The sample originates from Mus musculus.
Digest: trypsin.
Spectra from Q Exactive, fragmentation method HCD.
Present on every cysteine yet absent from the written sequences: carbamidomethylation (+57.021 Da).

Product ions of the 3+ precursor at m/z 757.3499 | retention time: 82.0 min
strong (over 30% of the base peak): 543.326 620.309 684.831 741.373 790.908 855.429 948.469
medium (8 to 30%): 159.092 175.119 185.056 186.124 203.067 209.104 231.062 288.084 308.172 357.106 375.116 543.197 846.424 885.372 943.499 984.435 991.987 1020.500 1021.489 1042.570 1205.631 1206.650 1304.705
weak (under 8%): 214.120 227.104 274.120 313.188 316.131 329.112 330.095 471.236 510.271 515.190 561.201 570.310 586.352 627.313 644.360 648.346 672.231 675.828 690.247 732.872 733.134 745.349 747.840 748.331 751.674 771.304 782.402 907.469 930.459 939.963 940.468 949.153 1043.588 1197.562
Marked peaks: 855.429: y14++ | 741.373: y12++ | 790.908: y13++ | 948.469: y15++ | 684.831: y11++ | 620.309: y10++ | 1020.500: y17++ | 231.062: b2 | 991.987: y16++ | 159.092: imm W | 175.119: y1 | 288.084: b3 | 375.116: b4 | 846.424: y14-H2O++ | 203.067: a2 | 357.106: b4-H2O | 672.231: b6-H2O | 316.131: internal WE | 940.468: y15-NH3++ isotope | 751.674: prec-NH3+++ | 782.402: y13-NH3++ | 510.271: y8++ | 771.304: b7-H2O | 561.201: b5 | 939.963: y15-NH3++ | 274.120: internal SW | 675.828: y11-H2O++
Sequence: DDGSWEVIEGYRAQHSQHR
Estimated confidence: 99%
Modified residues: none; Theoretical neutral mass: 2269.0261 Da; Protein match: Glutamate dehydrogenase 1, mitochondrial (Glud1, P26443); Protein positions: 125-143; Taxon: Mus musculus; Order not fixed by the main ion series: G10-Y11, R12-H18